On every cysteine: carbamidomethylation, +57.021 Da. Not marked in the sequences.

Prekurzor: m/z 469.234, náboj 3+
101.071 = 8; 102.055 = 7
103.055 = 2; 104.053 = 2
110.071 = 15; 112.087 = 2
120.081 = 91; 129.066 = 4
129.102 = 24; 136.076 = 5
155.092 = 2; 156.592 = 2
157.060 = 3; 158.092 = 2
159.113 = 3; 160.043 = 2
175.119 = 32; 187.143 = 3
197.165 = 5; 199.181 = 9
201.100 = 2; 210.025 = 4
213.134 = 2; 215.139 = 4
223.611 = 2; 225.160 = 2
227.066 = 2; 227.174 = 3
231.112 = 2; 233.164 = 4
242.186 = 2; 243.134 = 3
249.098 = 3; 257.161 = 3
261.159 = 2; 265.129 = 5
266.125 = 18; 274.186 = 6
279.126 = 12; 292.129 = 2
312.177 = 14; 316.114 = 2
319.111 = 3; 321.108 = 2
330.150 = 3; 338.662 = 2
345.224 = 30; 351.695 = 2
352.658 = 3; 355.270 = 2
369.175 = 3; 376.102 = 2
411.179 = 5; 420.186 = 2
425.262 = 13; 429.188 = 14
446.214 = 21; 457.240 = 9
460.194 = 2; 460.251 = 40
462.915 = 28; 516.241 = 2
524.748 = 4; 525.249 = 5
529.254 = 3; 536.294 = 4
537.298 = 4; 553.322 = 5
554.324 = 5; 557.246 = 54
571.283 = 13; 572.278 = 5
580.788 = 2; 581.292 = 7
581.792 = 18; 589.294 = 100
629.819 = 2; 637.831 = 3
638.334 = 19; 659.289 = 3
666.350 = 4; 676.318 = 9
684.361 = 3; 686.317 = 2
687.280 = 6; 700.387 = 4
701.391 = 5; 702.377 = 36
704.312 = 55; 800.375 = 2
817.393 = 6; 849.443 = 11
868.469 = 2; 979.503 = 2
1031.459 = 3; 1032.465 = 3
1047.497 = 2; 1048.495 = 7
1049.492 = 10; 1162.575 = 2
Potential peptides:
* HQYQFLEDAVR - 99%
PTMs: none | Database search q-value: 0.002 | Protein's organism: Homo sapiens | Precursor neutral mass: 1404.680 Da | Termini: one end was not made by the enzyme
What each peak is: 101.071 Imm-Q, 102.055 Imm-E, 110.071 Imm-H, 112.087 Imm-R-NH3, 120.081 Imm-F, 136.076 Imm-Y, 158.092 y1-NH3, 175.119 y1, 215.139 LE-CO internal, 233.164 FL-CO internal, 243.134 LE internal, 249.098 b2-NH3, 257.161 y2-NH3, 261.159 FL internal, 266.125 b2, 274.186 y2, 279.126 b4^2, 292.129 QY internal, 316.114 EDA internal, 345.224 y3, 351.695 y6^2, 352.658 b5^2, 411.179 b3-H2O, 420.186 QYQ internal, 429.188 b3, 460.251 y4, 529.254 a4, 557.246 b4, 571.283 y5-H2O, 589.294 y5, 676.318 a5, 684.361 y6-H2O, 702.377 y6, 704.312 b5, 800.375 b6-NH3, 817.393 b6, 849.443 y7

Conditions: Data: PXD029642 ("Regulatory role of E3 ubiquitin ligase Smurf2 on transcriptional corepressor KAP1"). Sample origin: Homo sapiens. Sample details: strain: HEK293T; material: cells; genotype: FLAG-KAP1 overexpression. The protease used was trypsin. Peptides were fragmented with HCD and the spectra were recorded on Q Exactive.